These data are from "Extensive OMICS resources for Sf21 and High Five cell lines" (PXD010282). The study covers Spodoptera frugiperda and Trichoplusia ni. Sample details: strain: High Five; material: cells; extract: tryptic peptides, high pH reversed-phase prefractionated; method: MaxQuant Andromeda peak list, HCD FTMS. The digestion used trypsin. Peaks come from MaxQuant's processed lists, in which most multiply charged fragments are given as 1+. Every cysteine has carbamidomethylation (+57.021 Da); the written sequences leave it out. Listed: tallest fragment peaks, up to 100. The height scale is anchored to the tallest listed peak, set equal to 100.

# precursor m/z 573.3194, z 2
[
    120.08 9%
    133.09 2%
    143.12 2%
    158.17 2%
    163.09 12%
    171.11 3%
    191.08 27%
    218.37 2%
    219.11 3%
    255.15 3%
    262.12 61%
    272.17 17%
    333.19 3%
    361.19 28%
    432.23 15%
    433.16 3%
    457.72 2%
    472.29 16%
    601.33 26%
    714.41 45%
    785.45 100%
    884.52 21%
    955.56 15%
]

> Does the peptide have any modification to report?
Yes. Reportable: carbamylation on the N-terminus.

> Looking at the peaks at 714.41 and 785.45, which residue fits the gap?
The spacing comes out at 71.04. That corresponds to alanine (A), residue mass 71.04.

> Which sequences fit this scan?
(+43.01)-FAVALESIPR - 90%

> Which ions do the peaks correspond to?
120.08: Imm-F
143.12: internal AV-CO
163.09: a1
171.11: internal AV
191.08: b1
255.15: y2-NH3
262.12: b2
272.17: y2
333.19: a3
361.19: b3
432.23: b4
472.29: y4
601.33: y5
714.41: y6
785.45: y7
884.52: y8
955.56: y9

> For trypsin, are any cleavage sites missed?
Missed cleavages: none.

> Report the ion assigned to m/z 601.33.
The peak at m/z 601.33 belongs to y5, i.e. the last 5 residues (ESIPR), charge 1+.